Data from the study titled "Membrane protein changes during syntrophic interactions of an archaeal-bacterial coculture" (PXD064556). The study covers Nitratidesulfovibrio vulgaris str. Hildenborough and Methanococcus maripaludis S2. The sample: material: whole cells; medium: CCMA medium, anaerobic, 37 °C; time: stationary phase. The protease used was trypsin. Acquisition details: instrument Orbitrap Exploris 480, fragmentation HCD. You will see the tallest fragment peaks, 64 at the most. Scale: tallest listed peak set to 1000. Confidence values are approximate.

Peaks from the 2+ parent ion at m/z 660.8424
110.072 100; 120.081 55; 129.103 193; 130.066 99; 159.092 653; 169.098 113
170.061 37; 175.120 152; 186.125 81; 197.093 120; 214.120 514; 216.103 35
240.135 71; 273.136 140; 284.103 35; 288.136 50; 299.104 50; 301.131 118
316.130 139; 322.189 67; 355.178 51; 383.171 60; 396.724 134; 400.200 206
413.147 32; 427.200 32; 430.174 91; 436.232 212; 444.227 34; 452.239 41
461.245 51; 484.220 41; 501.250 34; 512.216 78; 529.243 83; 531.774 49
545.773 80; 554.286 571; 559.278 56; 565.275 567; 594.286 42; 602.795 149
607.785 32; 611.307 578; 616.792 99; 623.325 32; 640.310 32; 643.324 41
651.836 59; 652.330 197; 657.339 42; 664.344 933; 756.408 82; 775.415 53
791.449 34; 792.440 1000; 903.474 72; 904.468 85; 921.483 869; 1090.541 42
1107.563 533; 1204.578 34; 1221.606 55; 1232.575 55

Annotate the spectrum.
y1 +R (175.120) | y2 +F (322.189) | y3 +N (436.232) | y4 +E (565.275) | y5 +V (664.344) | y6 +K (792.440) | y6++ (396.724) | y7 +E (921.483) | y7++ (461.245) | y8 +W (1107.563) | y8++ (554.286) | y9 +N (1221.606) | y9++ (611.307) | b2 +VN (214.120) | b3 +W (400.200) | b4 +E (529.243) | b5 +K (657.339) | b6 +V (756.408) | y6-NH3 (775.415) | y7-H2O (903.474) | y7-H2O++ (452.239) | y8-NH3 (1090.541) | y8-NH3++ (545.773) | y9-NH3 (1204.578) | y9-NH3++ (602.795) | b2-NH3 (197.093) | b3-NH3 (383.171) | b4-NH3 (512.216) | b5-NH3 (640.310) | a2 (186.125) | a4 (501.250) | parent-H2O++ (651.836) | parent-NH3++ (652.330) | NW-CO internal (273.136) | WE-CO internal (288.136) | NW internal (301.131) | WE internal (316.130) | NWE internal (430.174) | WEK internal (444.227) | F immonium (120.081) | W immonium (159.092)

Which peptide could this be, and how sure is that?
1) VNWEKVENFR (99%)